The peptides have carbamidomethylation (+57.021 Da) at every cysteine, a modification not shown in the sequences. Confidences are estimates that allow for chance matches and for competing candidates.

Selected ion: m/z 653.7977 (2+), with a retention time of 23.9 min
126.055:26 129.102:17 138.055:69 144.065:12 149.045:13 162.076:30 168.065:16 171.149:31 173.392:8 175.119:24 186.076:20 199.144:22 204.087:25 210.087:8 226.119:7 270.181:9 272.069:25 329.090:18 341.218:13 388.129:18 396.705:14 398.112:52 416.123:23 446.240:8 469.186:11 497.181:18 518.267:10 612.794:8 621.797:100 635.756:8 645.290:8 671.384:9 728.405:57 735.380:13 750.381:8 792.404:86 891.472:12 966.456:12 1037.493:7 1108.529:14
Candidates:
- (-17.03)-QCGSVGGEM(+15.99)VKR (99%)
Modified residues: cyclisation to pyroglutamate on the N-terminus and oxidation on M9
Molecular formula: C51H87N17O19S2
Monoisotopic mass: 1305.5806 Da
Matched intensity: 56%
Cleavages seen: 6 of 11
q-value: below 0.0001
Precursor neutral mass: 1305.581 Da
Fragment ions:
* 621.797 = precursor-CH4SO²⁺
* 792.404 = y(7)
* 728.405 = y(7)-CH4SO
* 398.112 = b(4)-H2O
* 272.069 = b(2)
* 175.119 = y(1)
* 416.123 = b(4)
* 497.181 = b(5)-H2O
* 329.090 = b(3)
* 388.129 = a(4)
* 396.705 = y(7)²⁺
* 735.380 = y(6)
* 891.472 = y(8)
* 518.267 = y(10)²⁺
* 671.384 = y(6)-CH4SO
* 645.290 = precursor-NH3²⁺
* 446.240 = y(8)²⁺

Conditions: Conditions of this sample: organism: human gut microbiota; material: fecal microbes (stool). The protease used was trypsin. MS instrument: Orbitrap Fusion | fragmentation: HCD.